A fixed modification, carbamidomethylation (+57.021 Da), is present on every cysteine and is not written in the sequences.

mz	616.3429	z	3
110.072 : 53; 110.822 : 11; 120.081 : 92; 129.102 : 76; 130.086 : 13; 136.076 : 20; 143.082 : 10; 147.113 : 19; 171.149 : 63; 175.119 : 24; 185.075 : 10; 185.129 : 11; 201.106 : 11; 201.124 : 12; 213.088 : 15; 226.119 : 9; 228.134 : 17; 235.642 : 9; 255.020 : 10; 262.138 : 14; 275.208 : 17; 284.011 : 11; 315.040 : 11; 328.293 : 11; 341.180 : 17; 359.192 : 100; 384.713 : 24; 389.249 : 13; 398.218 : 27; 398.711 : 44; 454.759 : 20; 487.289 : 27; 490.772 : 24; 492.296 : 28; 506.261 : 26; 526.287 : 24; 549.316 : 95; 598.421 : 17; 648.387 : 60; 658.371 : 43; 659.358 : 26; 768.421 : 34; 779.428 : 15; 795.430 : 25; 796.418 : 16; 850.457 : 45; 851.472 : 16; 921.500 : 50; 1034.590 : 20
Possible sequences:
#1 QPTHVIHLAAMVGGLFR (0.99)
Chemical formula: C84H135N25O20S
Intensity explained: 57%
Cleavages seen: 9 of 16
Taxon: Homo sapiens
Measured neutral mass: 1846.007 Da
Explained peaks:
Imm-H	110.07
Imm-F	120.08
internal AA	143.08
y1	175.12
internal LA	185.13
b2	226.12
internal GGL	228.13
b7-H2O 2+	398.22
b7-NH3 2+	398.71
b8-H2O 2+	454.76
b9-NH3 2+	490.77
y4	492.30
b10-NH3 2+	526.29
y5	549.32
y6	648.39
b6-H2O	658.37
b6-NH3	659.36
y7	779.43
b7-H2O	795.43
b7-NH3	796.42
y8	850.46
y16-NH3 2+	851.47
y9	921.50
y10	1034.59

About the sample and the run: Species: Homo sapiens. Fragmentation technique: HCD.